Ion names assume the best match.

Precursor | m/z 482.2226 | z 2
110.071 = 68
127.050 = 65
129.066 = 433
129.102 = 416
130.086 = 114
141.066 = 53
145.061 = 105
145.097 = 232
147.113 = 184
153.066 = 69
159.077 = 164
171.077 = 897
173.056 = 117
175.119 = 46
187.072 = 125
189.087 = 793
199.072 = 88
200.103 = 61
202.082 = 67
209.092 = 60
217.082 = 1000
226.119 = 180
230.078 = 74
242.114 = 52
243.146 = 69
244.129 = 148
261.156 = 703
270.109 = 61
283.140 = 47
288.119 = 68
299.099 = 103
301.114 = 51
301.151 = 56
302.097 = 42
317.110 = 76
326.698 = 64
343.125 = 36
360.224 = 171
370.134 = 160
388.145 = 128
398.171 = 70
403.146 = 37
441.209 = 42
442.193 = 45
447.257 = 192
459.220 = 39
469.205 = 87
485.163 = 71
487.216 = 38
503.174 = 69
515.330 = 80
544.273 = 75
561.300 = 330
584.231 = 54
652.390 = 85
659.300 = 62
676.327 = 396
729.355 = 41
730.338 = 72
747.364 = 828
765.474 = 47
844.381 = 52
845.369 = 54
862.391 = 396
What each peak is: 147.113 [y1 +K], 261.156 [y2 +N], 360.224 [y3 +V], 447.257 [y4 +S], 561.300 [y5 +N], 676.327 [y6 +D], 747.364 [y7 +A], 862.391 [y8 +D], 217.082 [b2 +TD], 288.119 [b3 +A], 403.146 [b4 +D], 129.102 [y1-H2O], 130.086 [y1-NH3], 243.146 [y2-H2O], 244.129 [y2-NH3], 544.273 [y5-NH3], 659.300 [y6-NH3], 729.355 [y7-H2O], 730.338 [y7-NH3], 844.381 [y8-H2O], 845.369 [y8-NH3], 199.072 [b2-H2O], 270.109 [b3-H2O], 189.087 [a2], 159.077 [int. DA-CO], 187.072 [int. DA], 202.082 [int. NS], 230.078 [int. DN], 283.140 [int. NSV-H2O], 299.099 [int. DNS-H2O], 301.114 [int. ADN], 301.151 [int. NSV], 302.097 [int. DAD], 317.110 [int. DNS], 388.145 [int. ADNS]
Best match: TDADNSVNK, very high, 99%
Mods: none | Molecular formula: C37H62N12O18 | Mass error: +0.1 ppm | Explained intensity: 68% | Protein match: Laminin subunit alpha-3 (LAMA3, Q16787) | Organism: Homo sapiens | Neutral mass: 962.431 Da | Residues whose order the peaks leave open: none

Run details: The biological source of the sample is Homo sapiens. Conditions of this sample: material: integrin adhesion complexes from keratinocytes; time: 72 h culture; extract: DTBP-crosslinked integrin adhesion complex isolation, in-gel trypsin digestion. Protein cleavage by trypsin. Measurements were performed with Q Exactive HF as the instrument.